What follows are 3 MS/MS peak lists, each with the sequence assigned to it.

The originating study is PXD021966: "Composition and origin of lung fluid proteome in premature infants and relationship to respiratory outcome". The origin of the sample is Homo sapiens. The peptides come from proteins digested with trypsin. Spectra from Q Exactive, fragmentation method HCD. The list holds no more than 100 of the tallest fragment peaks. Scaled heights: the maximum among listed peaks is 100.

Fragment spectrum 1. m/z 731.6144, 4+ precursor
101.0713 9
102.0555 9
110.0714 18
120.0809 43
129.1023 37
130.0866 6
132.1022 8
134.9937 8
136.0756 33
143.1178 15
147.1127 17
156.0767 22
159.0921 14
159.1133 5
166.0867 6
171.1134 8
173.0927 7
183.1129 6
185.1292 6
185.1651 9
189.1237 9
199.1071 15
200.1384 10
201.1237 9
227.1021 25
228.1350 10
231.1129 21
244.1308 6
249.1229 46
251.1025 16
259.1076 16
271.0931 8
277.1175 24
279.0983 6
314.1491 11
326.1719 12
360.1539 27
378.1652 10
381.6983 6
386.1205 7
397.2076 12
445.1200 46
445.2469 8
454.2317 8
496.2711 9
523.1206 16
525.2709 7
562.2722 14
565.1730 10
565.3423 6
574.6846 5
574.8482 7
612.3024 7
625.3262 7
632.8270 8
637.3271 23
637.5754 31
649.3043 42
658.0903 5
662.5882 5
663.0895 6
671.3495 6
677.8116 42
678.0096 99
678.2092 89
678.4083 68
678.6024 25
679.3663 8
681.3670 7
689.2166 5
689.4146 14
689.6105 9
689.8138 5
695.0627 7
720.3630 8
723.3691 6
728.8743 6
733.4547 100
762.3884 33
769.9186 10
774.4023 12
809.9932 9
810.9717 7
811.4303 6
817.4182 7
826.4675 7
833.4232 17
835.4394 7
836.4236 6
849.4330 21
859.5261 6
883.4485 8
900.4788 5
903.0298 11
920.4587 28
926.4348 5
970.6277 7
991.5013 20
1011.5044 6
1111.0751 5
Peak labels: {"101.0713": "Imm-Q", "102.0555": "a1", "110.0714": "Imm-H", "120.0809": "Imm-F", "136.0756": "Imm-Y", "156.0767": "y1", "159.0921": "Imm-W", "249.1229": "a2", "259.1076": "b2-18", "277.1175": "b2", "326.1719": "int. PEV", "360.1539": "b3-18", "378.1652": "b3", "381.6983": "y6^2+", "454.2317": "int. PEVQ", "562.2722": "y4", "612.3024": "int. PEVQAS", "637.3271": "y23^4+", "637.5754": "y23^4+ iso1", "649.3043": "y5", "662.5882": "y24^4+", "681.3670": "y13^2+", "762.3884": "y6", "833.4232": "y7", "849.4330": "y23^3+", "920.4587": "y8", "991.5013": "y9", "1011.5044": "y18^2+"}
Rank 1: EFTPEVQASWQKMVTAVASALSSRYH, very likely

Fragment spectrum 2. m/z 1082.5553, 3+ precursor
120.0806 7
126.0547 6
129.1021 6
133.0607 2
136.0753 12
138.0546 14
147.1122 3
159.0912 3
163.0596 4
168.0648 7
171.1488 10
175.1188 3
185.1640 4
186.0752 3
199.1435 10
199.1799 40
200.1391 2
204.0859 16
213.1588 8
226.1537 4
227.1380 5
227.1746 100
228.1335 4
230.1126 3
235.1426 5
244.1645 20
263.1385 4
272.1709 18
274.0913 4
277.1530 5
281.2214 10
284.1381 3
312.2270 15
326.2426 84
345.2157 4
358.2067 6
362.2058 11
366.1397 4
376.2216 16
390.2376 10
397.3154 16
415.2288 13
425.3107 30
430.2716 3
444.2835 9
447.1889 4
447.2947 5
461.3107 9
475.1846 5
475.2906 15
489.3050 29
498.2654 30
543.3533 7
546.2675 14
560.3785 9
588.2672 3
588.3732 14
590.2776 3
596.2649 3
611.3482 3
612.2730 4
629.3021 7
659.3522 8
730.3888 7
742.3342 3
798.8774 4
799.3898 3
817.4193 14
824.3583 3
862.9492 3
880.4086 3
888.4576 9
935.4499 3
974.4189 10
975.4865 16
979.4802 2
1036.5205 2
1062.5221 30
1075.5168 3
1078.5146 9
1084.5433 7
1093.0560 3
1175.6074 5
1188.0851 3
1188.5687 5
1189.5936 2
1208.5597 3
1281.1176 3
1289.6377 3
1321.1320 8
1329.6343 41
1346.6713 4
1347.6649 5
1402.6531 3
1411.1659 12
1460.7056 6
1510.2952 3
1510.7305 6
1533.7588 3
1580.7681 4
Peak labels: {"120.0806": "Imm-F", "129.1021": "y1-18", "136.0753": "Imm-Y", "147.1122": "y1", "159.0912": "Imm-W", "171.1488": "int. VV-28", "185.1640": "int. LV-28", "199.1435": "int. VV", "199.1799": "a2", "200.1391": "int. NL-28", "213.1588": "int. LV", "226.1537": "y2-18", "227.1380": "y2-17", "227.1746": "b2", "228.1335": "int. NL", "230.1126": "int. TQ", "235.1426": "int. VY-28", "244.1645": "y2", "263.1385": "int. VY", "284.1381": "int. PW", "312.2270": "int. LVV", "326.2426": "b3", "358.2067": "y3", "362.2058": "int. VVY", "397.3154": "a4", "415.2288": "y4", "425.3107": "b4", "475.2906": "int. LVVY", "546.2675": "y5", "560.3785": "a5", "588.3732": "b5", "659.3522": "y6", "730.3888": "y7", "817.4193": "y8", "888.4576": "y9", "975.4865": "y10", "1062.5221": "y11", "1175.6074": "y12", "1281.1176": "y23^2+", "1289.6377": "y13", "1321.1320": "y24-17^2+", "1329.6343": "y24^2+", "1346.6713": "y14", "1347.6649": "y14 iso1", "1402.6531": "y25-17^2+", "1411.1659": "y25^2+", "1460.7056": "y26^2+", "1580.7681": "y16"}
Rank 1: LLVVYPWTQRFFDSFGNLSSASAIMGNPK, near certain

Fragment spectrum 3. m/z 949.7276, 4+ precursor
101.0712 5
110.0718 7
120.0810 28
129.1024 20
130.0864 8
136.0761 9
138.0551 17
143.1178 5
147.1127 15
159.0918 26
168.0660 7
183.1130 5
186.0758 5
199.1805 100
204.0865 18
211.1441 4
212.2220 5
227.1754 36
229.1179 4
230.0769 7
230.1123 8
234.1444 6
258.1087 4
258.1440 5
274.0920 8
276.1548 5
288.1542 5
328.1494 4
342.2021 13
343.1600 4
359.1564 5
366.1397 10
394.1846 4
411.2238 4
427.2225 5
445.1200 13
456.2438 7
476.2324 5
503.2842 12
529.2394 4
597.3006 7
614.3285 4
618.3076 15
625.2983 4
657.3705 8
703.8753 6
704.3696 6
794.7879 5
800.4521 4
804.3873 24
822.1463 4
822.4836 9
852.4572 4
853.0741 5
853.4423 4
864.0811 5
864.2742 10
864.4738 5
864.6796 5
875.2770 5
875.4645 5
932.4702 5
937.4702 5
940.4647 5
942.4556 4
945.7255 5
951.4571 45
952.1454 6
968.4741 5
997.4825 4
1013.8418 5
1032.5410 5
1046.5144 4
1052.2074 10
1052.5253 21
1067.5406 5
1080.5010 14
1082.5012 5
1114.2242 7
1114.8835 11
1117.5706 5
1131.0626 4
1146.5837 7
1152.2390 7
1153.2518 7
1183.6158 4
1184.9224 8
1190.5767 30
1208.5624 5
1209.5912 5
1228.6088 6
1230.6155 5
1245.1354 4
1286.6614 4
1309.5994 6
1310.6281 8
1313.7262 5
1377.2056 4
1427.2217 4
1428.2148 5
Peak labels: {"101.0712": "Imm-Q", "120.0810": "Imm-F", "129.1024": "y1-18", "130.0864": "y1-17", "147.1127": "y1", "159.0918": "Imm-W", "199.1805": "a2", "227.1754": "b2", "229.1179": "int. LD", "230.0769": "int. DN", "230.1123": "int. TQ", "258.1087": "int. EQ", "258.1440": "y2-18", "276.1548": "y2", "288.1542": "int. SVT", "342.2021": "b3", "343.1600": "int. LDN", "359.1564": "int. TQE", "394.1846": "y6-17^2+", "456.2438": "b4", "476.2324": "y7^2+", "503.2842": "y4", "529.2394": "int. LDNW", "618.3076": "y5", "625.2983": "b5-17", "804.3873": "y6", "932.4702": "b16^2+", "951.4571": "y7", "1013.8418": "y26^3+", "1052.2074": "y27^3+", "1052.5253": "b18-17^2+", "1080.5010": "y8", "1114.2242": "y28^3+", "1117.5706": "b19^2+", "1152.2390": "y29^3+", "1190.5767": "y30^3+", "1208.5624": "y9", "1309.5994": "y10", "1427.2217": "y24^2+"}
Rank 1: LLDNWDSVTSTFSKLREQLGPVTQEFWDNLEK, near certain